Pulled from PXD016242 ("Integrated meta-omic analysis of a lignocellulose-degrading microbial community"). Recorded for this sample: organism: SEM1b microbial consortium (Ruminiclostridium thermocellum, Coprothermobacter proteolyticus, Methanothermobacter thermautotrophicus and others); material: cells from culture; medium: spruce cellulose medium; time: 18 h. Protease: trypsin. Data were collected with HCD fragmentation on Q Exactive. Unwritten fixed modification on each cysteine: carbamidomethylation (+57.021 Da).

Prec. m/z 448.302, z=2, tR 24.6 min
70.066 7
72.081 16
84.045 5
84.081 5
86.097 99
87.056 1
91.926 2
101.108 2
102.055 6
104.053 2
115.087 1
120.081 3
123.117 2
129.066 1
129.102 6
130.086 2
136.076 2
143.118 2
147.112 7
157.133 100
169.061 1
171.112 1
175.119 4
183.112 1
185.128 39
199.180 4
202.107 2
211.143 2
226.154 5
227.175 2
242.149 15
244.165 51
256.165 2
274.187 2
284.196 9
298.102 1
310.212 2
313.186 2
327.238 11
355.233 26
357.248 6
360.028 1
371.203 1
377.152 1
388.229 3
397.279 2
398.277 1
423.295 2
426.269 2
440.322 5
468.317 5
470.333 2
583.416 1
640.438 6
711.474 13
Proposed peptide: QLLAIPLK
Certainty: 0.75
Other possibilities: QLLAILPK (0.20)
These differ by one swap of neighbours.
Peak identities for the leading candidate: 70.066: imm(P); 84.045: imm(Q-NH3); 84.081: imm(K-NH3); 86.097: imm(L/I); 101.108: imm(K); 129.102: y1-H2O; 130.086: y1-NH3; 147.112: y1; 242.149: b2; 327.238: a3; 355.233: b3; 357.248: y3; 398.277: a4; 426.269: b4; 470.333: y4